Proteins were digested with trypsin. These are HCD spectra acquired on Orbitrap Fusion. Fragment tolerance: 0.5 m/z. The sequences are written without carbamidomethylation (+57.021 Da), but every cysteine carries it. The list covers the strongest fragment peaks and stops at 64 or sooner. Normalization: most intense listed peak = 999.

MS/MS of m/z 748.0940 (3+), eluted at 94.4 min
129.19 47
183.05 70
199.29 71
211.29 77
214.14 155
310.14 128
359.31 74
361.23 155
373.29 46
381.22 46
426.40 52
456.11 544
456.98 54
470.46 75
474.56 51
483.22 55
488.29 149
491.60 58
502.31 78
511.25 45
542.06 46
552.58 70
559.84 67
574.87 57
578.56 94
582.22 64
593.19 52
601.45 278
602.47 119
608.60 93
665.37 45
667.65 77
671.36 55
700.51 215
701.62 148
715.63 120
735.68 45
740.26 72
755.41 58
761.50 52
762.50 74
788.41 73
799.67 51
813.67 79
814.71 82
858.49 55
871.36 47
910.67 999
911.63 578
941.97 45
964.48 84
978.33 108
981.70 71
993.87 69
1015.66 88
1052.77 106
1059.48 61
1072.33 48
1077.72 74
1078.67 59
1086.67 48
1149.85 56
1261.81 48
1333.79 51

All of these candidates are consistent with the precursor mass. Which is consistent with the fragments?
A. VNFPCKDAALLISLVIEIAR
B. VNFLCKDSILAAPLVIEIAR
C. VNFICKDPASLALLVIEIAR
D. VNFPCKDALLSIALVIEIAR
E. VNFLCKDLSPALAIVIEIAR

VNFLCKDSILAAPLVIEIAR, choice B. A count of matched b and y ions gives 12 for A, 22 for B, 13 for C, 11 for D and 14 for E.

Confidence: very high, 99%
Interpreted peaks: 214.14 is b2 | 359.31 is y3 | 361.23 is b3 | 456.11 is y8++ | 488.29 is y4 | 601.45 is y5 | 602.47 is y5 isotope | 700.51 is y6 | 715.63 is b13++ | 762.50 is b6 | 813.67 is y7 | 910.67 is y8 | 911.63 is y8 isotope | 964.48 is b8 | 981.70 is y9 | 1052.77 is y10 | 1072.33 is y19++ | 1077.72 is b9 | 1078.67 is b9 isotope